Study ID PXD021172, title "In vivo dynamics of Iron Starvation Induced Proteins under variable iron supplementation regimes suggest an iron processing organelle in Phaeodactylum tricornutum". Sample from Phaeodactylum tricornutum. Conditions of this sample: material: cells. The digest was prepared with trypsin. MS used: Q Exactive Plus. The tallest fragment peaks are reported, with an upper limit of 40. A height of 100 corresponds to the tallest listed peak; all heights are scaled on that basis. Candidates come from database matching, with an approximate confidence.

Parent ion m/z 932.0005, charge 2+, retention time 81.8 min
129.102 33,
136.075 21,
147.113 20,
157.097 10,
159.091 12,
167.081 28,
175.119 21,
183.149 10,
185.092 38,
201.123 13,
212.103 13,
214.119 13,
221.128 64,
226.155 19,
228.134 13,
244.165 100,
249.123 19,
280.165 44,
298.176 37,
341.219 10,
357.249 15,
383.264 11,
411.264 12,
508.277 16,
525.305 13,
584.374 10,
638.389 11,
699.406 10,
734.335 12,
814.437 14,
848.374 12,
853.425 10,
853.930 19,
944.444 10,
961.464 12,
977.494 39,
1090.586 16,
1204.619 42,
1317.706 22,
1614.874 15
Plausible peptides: {"TFPSLLNLYDDNLLPK": "99%"}
Mods: none | Chemical formula: C87H135N19O26 | Monoisotopic mass: 1861.9826 Da | Precursor error: +2.1 ppm | Backbone bonds with an ion: 11 of 15 | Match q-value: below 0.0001 | Organism: Phaeodactylum tricornutum | Observed mass: 1861.986 Da | Order not shown by the fragments: T1-F2, P3-L5, N12-L13
Fragment assignments: 147.11 -> y1 +K; 244.17 -> y2 +P; 357.25 -> y3 +L; 584.37 -> y5 +NL; 699.41 -> y6 +D; 814.44 -> y7 +D; 977.49 -> y8 +Y; 1090.59 -> y9 +L; 1204.62 -> y10 +N; 1317.71 -> y11 +L; 1614.87 -> y14 +PSL; 249.12 -> b2 +TF; 129.10 -> y1-18; 226.16 -> y2-18; 221.13 -> a2; 157.10 -> PS-28 internal; 167.08 -> PS-18 internal; 185.09 -> PS internal; 201.12 -> SL internal; 228.13 -> LN internal; 280.17 -> PSL-18 internal; 298.18 -> PSL internal; 341.22 -> LLN internal; 525.31 -> PSLLN internal; 638.39 -> PSLLNL internal; 136.08 -> imm(Y)